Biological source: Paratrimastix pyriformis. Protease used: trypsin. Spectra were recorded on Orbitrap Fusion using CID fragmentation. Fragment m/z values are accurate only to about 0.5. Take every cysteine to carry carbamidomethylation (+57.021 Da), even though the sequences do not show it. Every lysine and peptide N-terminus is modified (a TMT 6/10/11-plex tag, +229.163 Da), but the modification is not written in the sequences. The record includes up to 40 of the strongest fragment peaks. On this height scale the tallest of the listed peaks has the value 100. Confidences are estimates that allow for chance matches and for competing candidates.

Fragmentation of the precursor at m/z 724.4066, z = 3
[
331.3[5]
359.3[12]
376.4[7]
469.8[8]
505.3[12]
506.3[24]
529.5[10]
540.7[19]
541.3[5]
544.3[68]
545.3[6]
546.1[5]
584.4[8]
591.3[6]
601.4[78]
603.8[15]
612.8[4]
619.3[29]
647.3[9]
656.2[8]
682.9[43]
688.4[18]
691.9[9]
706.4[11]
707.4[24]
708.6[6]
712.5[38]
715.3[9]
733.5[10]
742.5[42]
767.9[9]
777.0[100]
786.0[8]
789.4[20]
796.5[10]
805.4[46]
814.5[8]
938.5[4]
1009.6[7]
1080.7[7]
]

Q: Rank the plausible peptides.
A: AEVPQLAAASGSATSGPAK
Estimated probability: 99%

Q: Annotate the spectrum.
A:
ion	m/z
y1-NH3	359.3
y1	376.4
b7^2+	469.8
b8^2+	505.3
b9^2+	540.7
y3	544.3
y3 iso1	545.3
y4	601.4
b11-H2O^2+	603.8
b11^2+	612.8
b12-H2O^2+	647.3
b12^2+	656.2
b13-H2O^2+	682.9
y5	688.4
b13^2+	691.9
b14-H2O^2+	733.5
b14^2+	742.5
b15-H2O^2+	777.0
b15^2+	786.0
y6	789.4
b16-H2O^2+	805.4
b16^2+	814.5
b7	938.5
b8	1009.6
b9	1080.7

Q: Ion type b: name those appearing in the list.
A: b7, b8, b9, b11, b12, b13, b14, b15 and b16.

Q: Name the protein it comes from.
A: Narbonolide/10-deoxymethynolide synthase PikA1 (PAPYR_8948, A0ABQ8U9J5), residues 11502 to 11520.

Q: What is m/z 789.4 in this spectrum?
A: The peak at m/z 789.4 belongs to y6, i.e. the last 6 residues (TSGPAK), charge 1+.

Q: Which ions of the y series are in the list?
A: y1, y3, y4, y5 and y6.